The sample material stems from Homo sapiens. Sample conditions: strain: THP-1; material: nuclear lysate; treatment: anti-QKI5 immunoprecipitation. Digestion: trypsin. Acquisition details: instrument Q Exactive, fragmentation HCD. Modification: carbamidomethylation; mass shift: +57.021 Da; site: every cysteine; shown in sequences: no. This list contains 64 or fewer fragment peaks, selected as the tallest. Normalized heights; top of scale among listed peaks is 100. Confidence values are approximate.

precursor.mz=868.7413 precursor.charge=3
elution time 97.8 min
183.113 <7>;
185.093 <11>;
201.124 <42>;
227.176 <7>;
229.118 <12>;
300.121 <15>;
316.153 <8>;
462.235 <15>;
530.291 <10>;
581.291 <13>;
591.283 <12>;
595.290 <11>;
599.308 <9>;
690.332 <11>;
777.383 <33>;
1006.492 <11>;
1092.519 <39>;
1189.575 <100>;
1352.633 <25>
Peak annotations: 185.093 internal PS; 201.124 a2; 229.118 b2; 300.121 internal PSD; 316.153 b3; 462.235 y3; 530.291 b5; 591.283 y4; 595.290 y10++; 599.308 internal PSDISV; 690.332 y5; 777.383 y6; 1092.519 y9; 1189.575 y10; 1352.633 y11
First choice: (+42.01)-SVSLTCMINGFYPSDISVEWEK
Assignment confidence: 35%
Next best: something else - 65%
Precursor neutral mass: 2603.202 Da